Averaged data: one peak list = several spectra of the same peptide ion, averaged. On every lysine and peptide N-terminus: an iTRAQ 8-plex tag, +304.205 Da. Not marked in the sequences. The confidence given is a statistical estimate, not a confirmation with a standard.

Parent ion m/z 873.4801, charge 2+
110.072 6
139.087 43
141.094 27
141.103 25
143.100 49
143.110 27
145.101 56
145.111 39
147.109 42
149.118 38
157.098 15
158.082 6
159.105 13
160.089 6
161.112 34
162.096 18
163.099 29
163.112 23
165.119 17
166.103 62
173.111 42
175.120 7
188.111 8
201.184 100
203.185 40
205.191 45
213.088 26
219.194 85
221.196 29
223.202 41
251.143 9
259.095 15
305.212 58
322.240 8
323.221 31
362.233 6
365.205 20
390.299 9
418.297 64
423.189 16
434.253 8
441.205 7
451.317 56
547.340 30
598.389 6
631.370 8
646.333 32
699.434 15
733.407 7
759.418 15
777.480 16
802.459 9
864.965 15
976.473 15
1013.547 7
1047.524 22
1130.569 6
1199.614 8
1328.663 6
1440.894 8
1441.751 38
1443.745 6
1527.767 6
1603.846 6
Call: LEGENEATFK (prob. 99%)
Mods: only the fixed ones
Formula: C63[13C]14H124N18[15N]2O25
Calculated mass: 1744.9457 Da
Share of listed intensity explained: 20%
Backbone bonds with an ion: 6 of 9
What each peak is:
110.072 6 unknown
139.087 43 unknown
141.094 27 unknown
141.103 25 unknown
143.100 49 unknown
143.110 27 unknown
145.101 56 unknown
145.111 39 unknown
147.109 42 unknown
149.118 38 unknown
157.098 15 unknown
158.082 6 unknown
159.105 13 unknown
160.089 6 unknown
161.112 34 unknown
162.096 18 unknown
163.099 29 unknown
163.112 23 unknown
165.119 17 unknown
166.103 62 unknown
173.111 42 unknown
175.120 7 unknown
188.111 8 unknown
201.184 100 unknown
203.185 40 unknown
205.191 45 unknown
213.088 26 unknown
219.194 85 unknown
221.196 29 unknown
223.202 41 unknown
251.143 9 unknown
259.095 15 unknown
305.212 58 tag ion
322.240 8 unknown
323.221 31 unknown
362.233 6 unknown
365.205 20 unknown
390.299 9 a1
418.297 64 b1
423.189 16 unknown
434.253 8 unknown
441.205 7 unknown
451.317 56 y1
547.340 30 b2
598.389 6 y2
631.370 8 unknown
646.333 32 unknown
699.434 15 y3
733.407 7 b4
759.418 15 unknown
777.480 16 unknown
802.459 9 unknown
864.965 15 parent-NH3++
976.473 15 unknown
1013.547 7 y6
1047.524 22 b7
1130.569 6 b8-H2O
1199.614 8 y8
1328.663 6 y9
1440.894 8 unknown
1441.751 38 unknown
1443.745 6 unknown
1527.767 6 unknown
1603.846 6 unknown

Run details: Origin (species): Escherichia coli. The technique used to fragment the peptides was HCD.